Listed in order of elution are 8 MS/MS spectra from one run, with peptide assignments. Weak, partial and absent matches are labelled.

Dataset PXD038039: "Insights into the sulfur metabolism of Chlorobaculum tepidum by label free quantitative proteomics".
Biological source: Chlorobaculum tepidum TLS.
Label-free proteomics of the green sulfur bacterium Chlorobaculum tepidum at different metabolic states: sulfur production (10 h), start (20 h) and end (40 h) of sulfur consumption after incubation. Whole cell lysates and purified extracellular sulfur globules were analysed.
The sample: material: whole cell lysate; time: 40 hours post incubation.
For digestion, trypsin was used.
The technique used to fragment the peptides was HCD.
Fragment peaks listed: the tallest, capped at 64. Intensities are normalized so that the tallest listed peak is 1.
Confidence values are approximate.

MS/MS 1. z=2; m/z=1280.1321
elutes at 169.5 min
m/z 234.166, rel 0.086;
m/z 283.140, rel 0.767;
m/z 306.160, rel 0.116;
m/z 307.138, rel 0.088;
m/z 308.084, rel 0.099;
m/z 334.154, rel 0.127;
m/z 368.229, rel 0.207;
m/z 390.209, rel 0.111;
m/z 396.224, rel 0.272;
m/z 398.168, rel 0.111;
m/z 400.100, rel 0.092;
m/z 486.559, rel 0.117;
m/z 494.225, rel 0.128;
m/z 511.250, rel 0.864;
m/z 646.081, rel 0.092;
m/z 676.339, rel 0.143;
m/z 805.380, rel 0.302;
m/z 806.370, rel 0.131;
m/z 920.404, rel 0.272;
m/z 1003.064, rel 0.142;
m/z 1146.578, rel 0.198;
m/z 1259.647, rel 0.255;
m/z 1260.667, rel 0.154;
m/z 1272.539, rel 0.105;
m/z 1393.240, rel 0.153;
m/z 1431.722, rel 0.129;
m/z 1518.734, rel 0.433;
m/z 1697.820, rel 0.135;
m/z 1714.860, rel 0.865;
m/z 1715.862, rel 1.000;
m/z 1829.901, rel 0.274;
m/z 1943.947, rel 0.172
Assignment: FWPGQIDPVSGDILLDEASQASGR as its M+1 isotope
How sure: strong
Elemental formula: C113H172N30O38
Share of listed intensity explained: 77%
Organism: Chlorobaculum tepidum
Assignments:
y17 M+1	1715.862
y17	1714.860
int(PGQID)	511.250
int(PGQ)	283.140
y15	1518.734
y8	805.380
y18	1829.901
y9	920.404
int(PGQI)	396.224
y12	1259.647
y11	1146.578
y7	676.339
y17-NH3	1697.820
y14	1431.722
b2	334.154
a2	306.160
y4	390.209

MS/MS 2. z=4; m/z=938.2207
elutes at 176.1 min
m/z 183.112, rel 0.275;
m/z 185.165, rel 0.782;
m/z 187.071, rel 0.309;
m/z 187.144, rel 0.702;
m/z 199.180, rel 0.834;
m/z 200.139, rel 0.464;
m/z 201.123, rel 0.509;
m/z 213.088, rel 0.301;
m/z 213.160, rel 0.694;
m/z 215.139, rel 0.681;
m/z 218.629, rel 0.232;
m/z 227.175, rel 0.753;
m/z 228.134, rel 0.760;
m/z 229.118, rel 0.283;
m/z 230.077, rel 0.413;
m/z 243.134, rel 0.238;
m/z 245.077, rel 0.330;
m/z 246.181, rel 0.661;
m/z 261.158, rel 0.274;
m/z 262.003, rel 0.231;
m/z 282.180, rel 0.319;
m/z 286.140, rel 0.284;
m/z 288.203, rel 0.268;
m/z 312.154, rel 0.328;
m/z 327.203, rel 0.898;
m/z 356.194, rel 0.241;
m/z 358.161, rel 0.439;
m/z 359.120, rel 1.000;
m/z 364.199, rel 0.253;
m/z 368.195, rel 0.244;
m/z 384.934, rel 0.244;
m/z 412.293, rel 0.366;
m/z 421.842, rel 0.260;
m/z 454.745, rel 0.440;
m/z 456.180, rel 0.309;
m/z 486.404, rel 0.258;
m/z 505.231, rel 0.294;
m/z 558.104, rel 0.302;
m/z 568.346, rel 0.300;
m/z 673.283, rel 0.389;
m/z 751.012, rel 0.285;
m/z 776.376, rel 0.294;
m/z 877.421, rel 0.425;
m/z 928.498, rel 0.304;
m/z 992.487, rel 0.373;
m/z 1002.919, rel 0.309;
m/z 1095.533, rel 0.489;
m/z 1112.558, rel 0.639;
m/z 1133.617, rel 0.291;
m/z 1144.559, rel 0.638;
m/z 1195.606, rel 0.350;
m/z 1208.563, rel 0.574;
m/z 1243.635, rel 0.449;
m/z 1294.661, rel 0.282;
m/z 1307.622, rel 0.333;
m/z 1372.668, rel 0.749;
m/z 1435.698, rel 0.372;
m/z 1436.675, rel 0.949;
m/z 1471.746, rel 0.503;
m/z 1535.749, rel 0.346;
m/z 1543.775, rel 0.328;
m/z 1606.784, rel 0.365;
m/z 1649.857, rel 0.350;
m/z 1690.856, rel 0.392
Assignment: VLNIQGAETGEVVTLNDEIFAVEVSEHAM[Oxidation]YLDVK as its M+1 isotope
How sure: strong
Elemental formula: C165H262N40O57S
Share of listed intensity explained: 45%
Organism: Chlorobaculum tepidum
Assignments:
int(NDE)	359.120
y12	1436.675
b3	327.203
a2	185.165
y12-CH4SO	1372.668
b2	213.160
y2	246.181
b11	1112.558
y10-CH4SO	1144.559
y10	1208.563
y13-CH4SO	1471.746
b11-NH3	1095.533
y11-CH4SO	1243.635
int(DEI)	358.161
y15²⁺	877.421
y8	992.487
y14	1606.784
y13	1535.749
y11	1307.622
b5	568.346
int(DEIF)	505.231
int(GEV)	286.140
int(NIQ)	356.194

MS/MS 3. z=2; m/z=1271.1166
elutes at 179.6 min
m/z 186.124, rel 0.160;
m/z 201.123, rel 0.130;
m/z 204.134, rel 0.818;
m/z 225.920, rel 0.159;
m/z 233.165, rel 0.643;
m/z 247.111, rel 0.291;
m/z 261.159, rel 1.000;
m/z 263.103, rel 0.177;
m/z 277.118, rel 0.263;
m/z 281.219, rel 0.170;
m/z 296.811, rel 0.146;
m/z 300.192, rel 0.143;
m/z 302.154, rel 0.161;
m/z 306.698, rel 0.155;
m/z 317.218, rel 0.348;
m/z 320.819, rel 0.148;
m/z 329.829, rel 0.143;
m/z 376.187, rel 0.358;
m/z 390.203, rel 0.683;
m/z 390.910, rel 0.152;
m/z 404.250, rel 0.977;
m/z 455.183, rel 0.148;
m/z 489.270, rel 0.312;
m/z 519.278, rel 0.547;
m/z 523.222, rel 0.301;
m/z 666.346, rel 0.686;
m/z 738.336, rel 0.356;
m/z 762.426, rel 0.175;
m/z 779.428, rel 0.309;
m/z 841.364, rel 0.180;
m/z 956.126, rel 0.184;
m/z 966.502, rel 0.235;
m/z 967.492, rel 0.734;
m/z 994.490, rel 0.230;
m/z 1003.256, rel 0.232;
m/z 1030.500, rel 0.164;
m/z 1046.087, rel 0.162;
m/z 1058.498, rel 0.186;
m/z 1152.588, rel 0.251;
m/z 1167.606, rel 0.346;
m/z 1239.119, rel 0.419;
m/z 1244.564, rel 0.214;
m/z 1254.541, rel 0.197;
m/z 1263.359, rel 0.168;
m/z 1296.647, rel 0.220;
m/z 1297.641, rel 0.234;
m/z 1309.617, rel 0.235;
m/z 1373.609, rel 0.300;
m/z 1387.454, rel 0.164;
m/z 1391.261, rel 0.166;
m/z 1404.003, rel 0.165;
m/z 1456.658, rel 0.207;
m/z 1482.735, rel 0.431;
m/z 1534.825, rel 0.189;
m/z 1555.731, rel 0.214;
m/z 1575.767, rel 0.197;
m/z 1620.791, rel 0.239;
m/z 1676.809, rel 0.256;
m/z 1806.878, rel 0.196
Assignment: IFEVM[Oxidation]VEGHWETVGMLFDSLGK as its M+1 isotope
How sure: very strong
Elemental formula: C116H174N26O34S2
Share of listed intensity explained: 68%
Organism: Chlorobaculum tepidum
Assignments:
b2	261.159
y4	404.250
y2	204.134
y9	967.492
y6	666.346
b3	390.203
a2	233.165
y5	519.278
y13	1482.735
int(FEV)	376.187
y3	317.218
y11	1167.606
b4	489.270
y7	779.428
int(FEVM[Oxidation])	523.222
b11	1373.609
int(VM[Oxidation])	247.111
int(FE)	277.118
y15	1676.809
b11-CH4SO	1309.617
y12 M+1	1297.641
y12	1296.647
b13-H2O	1555.731
b12-H2O	1456.658
b9	1058.498
int(FD)	263.103
a9	1030.500
int(GML)	302.154
y2-H2O	186.124
y3-NH3	300.192
int(TV)	201.123

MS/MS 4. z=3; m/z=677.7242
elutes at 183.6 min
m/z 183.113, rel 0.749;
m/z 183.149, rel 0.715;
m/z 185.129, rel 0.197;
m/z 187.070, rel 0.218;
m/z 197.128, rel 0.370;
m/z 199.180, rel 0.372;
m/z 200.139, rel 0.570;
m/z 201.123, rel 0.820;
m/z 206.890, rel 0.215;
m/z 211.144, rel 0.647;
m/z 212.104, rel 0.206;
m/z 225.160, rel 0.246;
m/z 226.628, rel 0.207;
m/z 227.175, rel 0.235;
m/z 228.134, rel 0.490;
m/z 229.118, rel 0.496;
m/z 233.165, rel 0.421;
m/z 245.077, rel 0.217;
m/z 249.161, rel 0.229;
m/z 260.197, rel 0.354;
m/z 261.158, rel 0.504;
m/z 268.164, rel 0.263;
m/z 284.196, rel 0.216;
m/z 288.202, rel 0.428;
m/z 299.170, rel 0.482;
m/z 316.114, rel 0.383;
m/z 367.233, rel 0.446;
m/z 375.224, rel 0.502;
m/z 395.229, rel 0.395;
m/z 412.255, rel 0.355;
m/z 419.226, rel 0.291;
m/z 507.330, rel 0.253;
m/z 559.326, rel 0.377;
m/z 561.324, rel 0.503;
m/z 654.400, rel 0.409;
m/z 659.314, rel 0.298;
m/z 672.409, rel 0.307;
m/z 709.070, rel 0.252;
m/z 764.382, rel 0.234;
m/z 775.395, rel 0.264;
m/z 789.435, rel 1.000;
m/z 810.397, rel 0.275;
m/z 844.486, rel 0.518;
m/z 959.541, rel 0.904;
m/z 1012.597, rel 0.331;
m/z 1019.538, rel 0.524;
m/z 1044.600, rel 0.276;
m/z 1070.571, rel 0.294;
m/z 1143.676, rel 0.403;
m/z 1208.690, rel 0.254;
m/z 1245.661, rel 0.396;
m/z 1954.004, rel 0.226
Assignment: QVAIIFIGTQGLLDSVDLK as its M+1 isotope
How sure: very strong
Elemental formula: C93H156N22O28
Share of listed intensity explained: 38%
Organism: Chlorobaculum tepidum
Assignments:
y7	789.435
y9	959.541
a2	200.139
y5	561.324
y3	375.224
b2	228.134
b3	299.170
b6-H2O	654.400
y12	1245.661
b4-NH3	395.229
b4	412.255
y2	260.197
b6	672.409
y10-NH3	1070.571
int(FIGT)	419.226
b5-H2O	507.330
int(VAI)	284.196

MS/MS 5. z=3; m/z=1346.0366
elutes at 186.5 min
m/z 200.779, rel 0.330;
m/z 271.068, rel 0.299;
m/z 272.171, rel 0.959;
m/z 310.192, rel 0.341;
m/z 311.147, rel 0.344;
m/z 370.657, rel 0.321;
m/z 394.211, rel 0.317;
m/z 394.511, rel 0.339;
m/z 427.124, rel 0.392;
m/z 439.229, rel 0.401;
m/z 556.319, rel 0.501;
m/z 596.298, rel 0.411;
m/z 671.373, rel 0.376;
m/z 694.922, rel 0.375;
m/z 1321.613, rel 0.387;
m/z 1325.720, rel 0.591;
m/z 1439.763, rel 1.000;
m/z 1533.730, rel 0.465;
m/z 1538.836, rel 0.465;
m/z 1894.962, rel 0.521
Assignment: IAFTTDTYVVSPIFFPGGNIGDLAVNGTVNDLAVGGAVPR as its M+1 isotope
How sure: weak
Assignments:
y15	1439.763
y2	272.171
y14	1325.720
y6	556.319
y16	1538.836
int(PGGNI)	439.229

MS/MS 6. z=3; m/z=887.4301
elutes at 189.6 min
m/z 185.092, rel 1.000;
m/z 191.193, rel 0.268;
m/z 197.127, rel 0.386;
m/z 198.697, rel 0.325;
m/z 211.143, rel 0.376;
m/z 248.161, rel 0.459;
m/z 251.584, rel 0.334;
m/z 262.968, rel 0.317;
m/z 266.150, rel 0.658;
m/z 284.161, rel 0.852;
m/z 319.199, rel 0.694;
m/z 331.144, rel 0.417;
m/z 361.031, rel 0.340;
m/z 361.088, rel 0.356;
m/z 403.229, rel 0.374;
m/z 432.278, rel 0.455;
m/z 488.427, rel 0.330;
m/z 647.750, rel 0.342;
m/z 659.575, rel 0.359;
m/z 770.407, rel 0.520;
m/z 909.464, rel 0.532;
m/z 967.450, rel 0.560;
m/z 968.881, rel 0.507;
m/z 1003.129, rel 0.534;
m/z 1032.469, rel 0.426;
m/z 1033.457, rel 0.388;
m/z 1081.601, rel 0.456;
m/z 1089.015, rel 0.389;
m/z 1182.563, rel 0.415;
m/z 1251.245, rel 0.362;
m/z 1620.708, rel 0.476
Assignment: SLPSVIMQAIGESETWGDYAALATK plus a sodium ion in place of a proton (+21.982 Da), site not determined
How sure: weak
Assignments:
int(PSV)	284.161
y3	319.199
int(PSV-H2O)	266.150
y9	909.464
y15	1620.708
y2	248.161
y4	432.278
y19²⁺	1032.469
int(MQA)	331.144
y20²⁺	1089.015

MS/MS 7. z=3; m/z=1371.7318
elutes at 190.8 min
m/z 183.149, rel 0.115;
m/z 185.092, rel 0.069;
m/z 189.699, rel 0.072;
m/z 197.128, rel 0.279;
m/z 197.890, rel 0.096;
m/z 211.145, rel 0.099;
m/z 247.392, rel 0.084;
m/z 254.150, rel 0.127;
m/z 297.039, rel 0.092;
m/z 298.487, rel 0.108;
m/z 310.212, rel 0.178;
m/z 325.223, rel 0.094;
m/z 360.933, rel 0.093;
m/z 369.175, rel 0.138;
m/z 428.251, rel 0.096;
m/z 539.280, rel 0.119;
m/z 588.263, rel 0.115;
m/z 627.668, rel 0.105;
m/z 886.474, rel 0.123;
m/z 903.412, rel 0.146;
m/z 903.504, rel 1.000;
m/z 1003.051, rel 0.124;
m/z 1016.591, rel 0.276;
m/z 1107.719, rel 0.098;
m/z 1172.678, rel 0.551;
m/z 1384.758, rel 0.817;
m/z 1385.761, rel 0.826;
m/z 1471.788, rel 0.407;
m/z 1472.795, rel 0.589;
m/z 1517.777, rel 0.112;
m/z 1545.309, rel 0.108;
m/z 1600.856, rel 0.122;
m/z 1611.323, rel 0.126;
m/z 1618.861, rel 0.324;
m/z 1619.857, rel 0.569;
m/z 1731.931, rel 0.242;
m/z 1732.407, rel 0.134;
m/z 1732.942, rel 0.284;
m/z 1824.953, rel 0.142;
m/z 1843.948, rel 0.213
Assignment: GVPVISVQLWYDREISPIDN[Deamidated]VLFSPDGVIPVYANLAR
How sure: weak
Alternative assignments: GVPVISVQLWYDREISPIDNVLFSPDGVIPVYANLAR as its M+1 isotope (very weak); GVPVISVQ[Deamidated]LWYDREISPIDNVLFSPDGVIPVYANLAR (very weak)
A deamidated peptide is hard to tell from a heavier isotope of the unmodified one.
Organism: Chlorobaculum tepidum
Assignments under the best match:
y8	903.504
y13 M+1	1385.761
y13	1384.758
y14 M+1	1472.795
y15 M+1	1619.857
y11	1172.678
y14	1471.788
y15	1618.861
y16 M+1	1732.942
int(VP)	197.128
y9	1016.591
y16	1731.931
int(PVI)	310.212
b16-H2O	1824.953
int(PDGV)	369.175
b3	254.150
y8-NH3	886.474
y15-H2O	1600.856
int(PI-CO)	183.149
y27²⁺	1517.777
int(PI)	211.145
int(ISVQ)	428.251
int(SP)	185.092

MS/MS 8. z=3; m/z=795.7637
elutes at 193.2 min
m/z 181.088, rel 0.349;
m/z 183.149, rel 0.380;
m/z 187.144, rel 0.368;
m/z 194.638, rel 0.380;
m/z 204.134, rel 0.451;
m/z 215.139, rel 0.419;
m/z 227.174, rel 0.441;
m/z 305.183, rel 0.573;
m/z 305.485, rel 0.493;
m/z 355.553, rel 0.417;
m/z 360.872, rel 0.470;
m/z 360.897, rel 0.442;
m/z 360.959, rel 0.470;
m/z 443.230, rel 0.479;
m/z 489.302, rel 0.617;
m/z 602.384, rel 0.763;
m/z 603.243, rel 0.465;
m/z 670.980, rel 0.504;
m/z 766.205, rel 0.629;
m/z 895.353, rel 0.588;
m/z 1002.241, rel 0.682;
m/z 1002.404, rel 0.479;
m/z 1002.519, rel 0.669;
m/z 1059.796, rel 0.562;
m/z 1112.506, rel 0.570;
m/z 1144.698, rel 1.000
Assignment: QNFDTSYGLTLSQTLLLALTGK as its M+1 isotope
How sure: weak
Assignments:
y11	1144.698
y6	602.384
y5	489.302
b8-H2O	895.353
y3	305.183
y2	204.134